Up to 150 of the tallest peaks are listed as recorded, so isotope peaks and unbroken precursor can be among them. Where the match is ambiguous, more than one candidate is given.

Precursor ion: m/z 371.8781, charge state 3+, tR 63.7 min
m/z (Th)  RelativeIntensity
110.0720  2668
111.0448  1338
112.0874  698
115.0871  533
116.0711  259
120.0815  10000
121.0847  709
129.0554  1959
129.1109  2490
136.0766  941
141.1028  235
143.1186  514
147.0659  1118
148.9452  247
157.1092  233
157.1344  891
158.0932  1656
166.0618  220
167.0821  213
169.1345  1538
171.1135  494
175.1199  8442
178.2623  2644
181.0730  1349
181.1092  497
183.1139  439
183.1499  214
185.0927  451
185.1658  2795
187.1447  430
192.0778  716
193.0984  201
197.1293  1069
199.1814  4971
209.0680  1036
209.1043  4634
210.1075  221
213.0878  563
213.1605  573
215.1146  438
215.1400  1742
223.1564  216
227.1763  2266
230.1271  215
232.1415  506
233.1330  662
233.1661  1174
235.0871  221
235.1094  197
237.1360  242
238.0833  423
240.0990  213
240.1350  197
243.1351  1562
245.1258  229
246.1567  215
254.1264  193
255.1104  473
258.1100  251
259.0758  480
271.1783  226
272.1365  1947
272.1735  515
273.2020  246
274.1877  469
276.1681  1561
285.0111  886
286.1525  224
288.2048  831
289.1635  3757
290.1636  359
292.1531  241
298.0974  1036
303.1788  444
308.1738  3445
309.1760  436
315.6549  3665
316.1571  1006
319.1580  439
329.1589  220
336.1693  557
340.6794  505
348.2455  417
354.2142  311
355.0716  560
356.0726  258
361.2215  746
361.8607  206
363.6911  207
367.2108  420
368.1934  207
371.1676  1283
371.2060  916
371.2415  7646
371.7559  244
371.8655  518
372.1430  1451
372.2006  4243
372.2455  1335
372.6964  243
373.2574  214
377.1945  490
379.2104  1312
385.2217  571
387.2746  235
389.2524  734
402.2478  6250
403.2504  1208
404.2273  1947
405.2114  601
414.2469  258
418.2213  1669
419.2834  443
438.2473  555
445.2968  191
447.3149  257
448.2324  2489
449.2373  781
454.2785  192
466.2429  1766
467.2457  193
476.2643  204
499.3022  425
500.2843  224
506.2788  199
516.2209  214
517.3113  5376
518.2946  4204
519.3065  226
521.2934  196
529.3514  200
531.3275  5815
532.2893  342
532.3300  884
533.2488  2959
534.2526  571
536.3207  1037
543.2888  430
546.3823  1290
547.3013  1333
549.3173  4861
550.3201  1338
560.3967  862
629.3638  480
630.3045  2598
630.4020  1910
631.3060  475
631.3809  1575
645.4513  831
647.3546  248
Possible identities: {"AHVASVFLNR": "99%"}
Mass error: +3.0 ppm
Peaks accounted for:
110.0720,imm H
112.0874,imm R-NH3
120.0815,imm F
121.0847,imm F isotope
157.1092,y1-H2O
158.0932,y1-NH3
175.1199,y1
181.1092,a2
209.1043,b2
210.1075,b2 isotope
272.1365,y2-NH3
289.1635,y2
290.1636,y2 isotope
308.1738,b3
309.1760,b3 isotope
379.2104,b4
385.2217,y3-NH3
402.2478,y3
403.2504,y3 isotope
404.2273,b8-H2O++
438.2473,a5
448.2324,b5-H2O
449.2373,b5-H2O isotope
466.2429,b5
467.2457,b5 isotope
532.2893,y4-NH3
547.3013,b6-H2O
549.3173,y4
550.3201,y4 isotope

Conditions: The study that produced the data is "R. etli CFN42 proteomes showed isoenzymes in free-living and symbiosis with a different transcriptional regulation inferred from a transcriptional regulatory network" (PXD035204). Organism of origin: Rhizobium etli CFN 42. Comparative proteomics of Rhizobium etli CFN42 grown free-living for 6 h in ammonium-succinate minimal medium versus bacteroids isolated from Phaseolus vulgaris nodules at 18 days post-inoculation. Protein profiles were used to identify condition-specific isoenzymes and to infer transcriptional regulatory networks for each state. Recorded for this sample: strain: CFN42; material: bacteroids from root nodules; setting: symbiosis with Phaseolus vulgaris; time: 18 days post-inoculation. Enzyme used for proteolysis: trypsin. The mass spectrometer used was LTQ, with HCD as the fragmentation method.